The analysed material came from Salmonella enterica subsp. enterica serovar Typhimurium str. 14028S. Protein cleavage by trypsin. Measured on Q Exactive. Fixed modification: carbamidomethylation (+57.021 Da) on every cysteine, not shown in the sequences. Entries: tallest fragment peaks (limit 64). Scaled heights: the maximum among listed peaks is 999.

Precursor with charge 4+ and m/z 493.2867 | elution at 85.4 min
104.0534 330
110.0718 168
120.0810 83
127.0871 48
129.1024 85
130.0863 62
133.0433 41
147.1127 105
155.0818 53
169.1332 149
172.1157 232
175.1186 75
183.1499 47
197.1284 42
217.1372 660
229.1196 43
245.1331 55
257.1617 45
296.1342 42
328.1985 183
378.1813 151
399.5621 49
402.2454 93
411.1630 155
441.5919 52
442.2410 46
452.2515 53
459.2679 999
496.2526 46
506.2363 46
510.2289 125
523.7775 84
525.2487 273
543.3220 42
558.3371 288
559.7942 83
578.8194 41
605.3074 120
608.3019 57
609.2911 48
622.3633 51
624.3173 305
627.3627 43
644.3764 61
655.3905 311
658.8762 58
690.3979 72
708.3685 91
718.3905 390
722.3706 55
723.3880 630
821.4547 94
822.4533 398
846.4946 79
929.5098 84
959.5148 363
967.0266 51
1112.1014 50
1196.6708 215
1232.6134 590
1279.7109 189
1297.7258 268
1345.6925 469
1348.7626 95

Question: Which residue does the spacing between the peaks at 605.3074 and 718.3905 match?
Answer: They sit 113.0831 apart, and that matches leucine or isoleucine (L/I) (residue mass 113.0841).

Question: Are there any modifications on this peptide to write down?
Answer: None to report.

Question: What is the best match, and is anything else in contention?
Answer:
* DYRVAIKGPLTTPVGGGIR, secure

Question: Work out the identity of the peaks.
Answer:
459.2679,y5
718.3905,b6
655.3905,y7
558.3371,y6
1297.7258,b12-H2O
1196.6708,b11-H2O
328.1985,y7(2+)
605.3074,b5
402.2454,y4
846.4946,b7
175.1186,y1
690.3979,a6
452.2515,b8(2+)
442.2410,y5-NH3
Likely interfering peptide: MLDASHVVVFCAK [z=3] - y1 147.1127, b2 245.1331, y3 378.1813, y4 525.2487, y5 624.3173, y6 723.3880, y7 822.4533, y8 959.5148, y11 1232.6134, y12 1345.6925